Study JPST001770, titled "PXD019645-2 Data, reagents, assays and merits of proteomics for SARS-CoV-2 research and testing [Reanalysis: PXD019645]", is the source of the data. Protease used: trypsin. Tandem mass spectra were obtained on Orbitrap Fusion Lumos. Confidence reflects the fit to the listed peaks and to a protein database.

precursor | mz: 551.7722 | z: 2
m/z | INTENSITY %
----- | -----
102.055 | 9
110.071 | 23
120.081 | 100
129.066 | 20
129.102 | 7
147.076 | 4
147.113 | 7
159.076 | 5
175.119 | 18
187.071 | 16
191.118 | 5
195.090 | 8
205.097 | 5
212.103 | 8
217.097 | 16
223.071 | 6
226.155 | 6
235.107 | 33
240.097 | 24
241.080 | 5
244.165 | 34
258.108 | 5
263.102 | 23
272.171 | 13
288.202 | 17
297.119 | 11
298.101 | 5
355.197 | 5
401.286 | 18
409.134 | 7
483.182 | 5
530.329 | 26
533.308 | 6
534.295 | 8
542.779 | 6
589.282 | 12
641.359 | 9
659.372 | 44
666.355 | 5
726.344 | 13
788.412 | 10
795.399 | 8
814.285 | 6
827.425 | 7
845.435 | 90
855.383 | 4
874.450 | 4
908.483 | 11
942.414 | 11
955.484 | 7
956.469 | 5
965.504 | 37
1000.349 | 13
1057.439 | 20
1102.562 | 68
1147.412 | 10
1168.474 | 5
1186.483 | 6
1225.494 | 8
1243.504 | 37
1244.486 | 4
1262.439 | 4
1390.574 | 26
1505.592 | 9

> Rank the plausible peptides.
EQGEEELLR
ID confidence: almost certain, 99%

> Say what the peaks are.
102.055 a1, 175.119 y1, 240.097 b2-18, 241.080 b2-17, 258.108 b2, 288.202 y2, 297.119 b3-18, 298.101 b3-17, 401.286 y3, 530.329 y4, 641.359 y5-18, 659.372 y5, 788.412 y6, 827.425 y7-18, 845.435 y7, 955.484 y8-18, 956.469 y8-17

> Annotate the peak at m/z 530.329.
Ion y4 is the peak at m/z 530.329: the last 4 residues (ELLR), charge 1+.

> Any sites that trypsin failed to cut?
None were missed.

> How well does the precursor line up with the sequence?
The m/z should be 551.7724 in theory, so the error is -0.3 ppm.

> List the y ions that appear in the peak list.
y1, y2, y3, y4, y5, y6 and y7.